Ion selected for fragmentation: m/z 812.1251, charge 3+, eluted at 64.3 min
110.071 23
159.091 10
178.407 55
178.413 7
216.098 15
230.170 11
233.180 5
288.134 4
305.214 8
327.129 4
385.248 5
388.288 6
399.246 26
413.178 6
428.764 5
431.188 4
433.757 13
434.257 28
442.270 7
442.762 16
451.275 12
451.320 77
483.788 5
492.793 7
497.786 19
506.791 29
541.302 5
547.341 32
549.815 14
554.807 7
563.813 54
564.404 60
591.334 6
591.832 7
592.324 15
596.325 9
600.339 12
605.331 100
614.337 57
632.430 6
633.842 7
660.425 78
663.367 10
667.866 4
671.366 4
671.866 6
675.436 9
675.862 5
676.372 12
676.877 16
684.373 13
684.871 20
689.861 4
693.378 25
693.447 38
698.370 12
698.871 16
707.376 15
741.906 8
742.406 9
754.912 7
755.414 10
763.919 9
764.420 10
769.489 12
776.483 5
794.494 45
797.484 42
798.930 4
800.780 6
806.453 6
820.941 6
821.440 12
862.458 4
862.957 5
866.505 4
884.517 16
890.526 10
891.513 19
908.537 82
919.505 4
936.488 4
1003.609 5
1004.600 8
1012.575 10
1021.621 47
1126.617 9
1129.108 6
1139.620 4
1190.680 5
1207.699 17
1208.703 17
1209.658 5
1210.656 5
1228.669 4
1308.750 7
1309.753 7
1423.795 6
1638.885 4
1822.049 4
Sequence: (tmtpro)-ELLHSQNTWLNTELK(tmtpro)
Probability: 0.99
Formula: C97[13C]14H178N24[15N]4O32 | Calculated mass: 2433.3513 Da | Matched intensity: 75% | Cleavages seen: 14 of 14 | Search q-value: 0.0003 | Precursor neutral mass: 2433.353 Da | Residues whose order the peaks leave open: none
Labelled peaks: 451.320 = y1 | 564.404 = y2 | 693.447 = y3 | 794.494 = y4 | 908.537 = y5 | 1021.621 = y6 | 1207.699 = y7 | 1308.750 = y8 | 434.257 = b1 | 547.341 = b2 | 660.425 = b3 | 797.484 = b4 | 399.246 = b4++ | 884.517 = b5 | 442.762 = b5++ | 1012.575 = b6 | 506.791 = b6++ | 1126.617 = b7 | 563.813 = b7++ | 614.337 = b8++ | 707.376 = b9++ | 763.919 = b10++ | 820.941 = b11++ | 675.436 = y3-H2O | 776.483 = y4-H2O | 890.526 = y5-H2O | 891.513 = y5-NH3 | 1003.609 = y6-H2O | 1004.600 = y6-NH3 | 1190.680 = y7-NH3 | 866.505 = b5-H2O | 433.757 = b5-H2O++ | 497.786 = b6-H2O++ | 554.807 = b7-H2O++ | 1209.658 = b8-H2O | 605.331 = b8-H2O++ | 698.370 = b9-H2O++ | 754.912 = b10-H2O++ | 862.458 = b12-H2O++ | 862.957 = b12-NH3++ | 632.430 = a3 | 769.489 = a4 | 806.453 = p-NH3+++ | 216.098 = internal SQ | 288.134 = internal TW | 431.188 = internal SQNT | 110.071 = imm(H) | 159.091 = imm(W) | 305.214 = cleaved tag | 698.871 = b9-H2O++ iso1 | 755.414 = b10-H2O++ iso1 | 764.420 = b10++ iso1 | 1208.703 = y7 iso1 | 1210.656 = b8-H2O iso1 | 1309.753 = y8 iso1

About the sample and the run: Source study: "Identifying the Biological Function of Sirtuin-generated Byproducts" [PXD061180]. The sample under study is from Homo sapiens. Experimental condition: strain: HCT116; material: cell lysate; extract: soluble fraction after 48-58 °C heat gradient; multiplexed treatments: water control, O-acetyl-ADP-ribose, ADP-ribose, nicotinamide, NAD, AMP (1 mM each). Proteins were cut into peptides with trypsin. The mass spectrometer used was Orbitrap Fusion Lumos, with HCD as the fragmentation method.